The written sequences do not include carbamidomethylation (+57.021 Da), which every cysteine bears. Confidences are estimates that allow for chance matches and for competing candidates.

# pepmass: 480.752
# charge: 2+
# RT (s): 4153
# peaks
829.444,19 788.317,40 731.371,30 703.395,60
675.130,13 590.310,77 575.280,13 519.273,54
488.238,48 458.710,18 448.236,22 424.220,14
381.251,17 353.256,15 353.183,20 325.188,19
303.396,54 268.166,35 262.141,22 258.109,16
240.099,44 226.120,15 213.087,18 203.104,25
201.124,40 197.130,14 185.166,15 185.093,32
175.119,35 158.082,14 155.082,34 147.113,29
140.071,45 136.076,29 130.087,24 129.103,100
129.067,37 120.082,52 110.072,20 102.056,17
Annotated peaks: y1 175.119; y3 448.236; y4 519.273; y5 590.310; y6 703.395; b2 258.109; b2-H2O 240.099; b3-H2O 353.183; b4-H2O 424.220; a1 102.056
Match: EQLAALCR - very strong
Modifications: only the fixed ones
Chemical formula: C39H69N13O13S
Calculated monoisotopic mass: 959.4859 Da
Share of listed intensity explained: 29%
Species: Drosophila melanogaster
Order not fixed by the main ion series: E1-Q2, L6-C7

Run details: The sample is from Drosophila melanogaster. Digestion was done with trypsin. How were the ions fragmented? By HCD.